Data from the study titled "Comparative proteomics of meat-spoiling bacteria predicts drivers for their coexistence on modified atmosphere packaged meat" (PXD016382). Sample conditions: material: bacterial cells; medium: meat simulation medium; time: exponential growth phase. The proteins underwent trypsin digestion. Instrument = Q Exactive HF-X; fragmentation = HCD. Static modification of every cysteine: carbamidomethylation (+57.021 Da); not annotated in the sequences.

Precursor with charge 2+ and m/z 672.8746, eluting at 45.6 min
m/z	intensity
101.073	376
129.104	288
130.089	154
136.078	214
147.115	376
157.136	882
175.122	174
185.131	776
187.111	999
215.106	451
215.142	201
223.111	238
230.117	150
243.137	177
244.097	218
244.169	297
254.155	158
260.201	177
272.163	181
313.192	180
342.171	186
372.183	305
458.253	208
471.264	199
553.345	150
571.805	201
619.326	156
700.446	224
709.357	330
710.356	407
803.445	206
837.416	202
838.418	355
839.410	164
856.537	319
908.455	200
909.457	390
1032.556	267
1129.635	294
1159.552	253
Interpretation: AIQTQALDM(ox)LPK
Chance of being right: 0.90
Close rivals: n/a
PTMs: oxidation on M9 | Calculated monoisotopic mass: 1343.7119 Da | Error: +16.9 ppm | Intensity explained: 37% | Bond coverage: 6 of 11 | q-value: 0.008 | Residues whose order the peaks leave open: A1-I2, T4-Q5, A6-L7, D8-L10
Matched peaks:
| m/z | ion |
|---|---|
| 101.073 | imm(Q) |
| 129.104 | y1-18 |
| 130.089 | y1-17 |
| 147.115 | y1 |
| 157.136 | a2 |
| 185.131 | b2 |
| 244.169 | y2 |
| 313.192 | b3 |
| 471.264 | internal IQTQ |
| 571.805 | y10-18^2+ |
| 619.326 | y5 |
| 803.445 | y7 |
| 1032.556 | y9 |
Apparently also in the isolation window: IASYAQGFAQMR, charge 2, m/z 671.84; its peaks: y1 175.122, b3 272.163, y6 709.357, y7 837.416, b8 838.418, y8 908.455, b9 909.457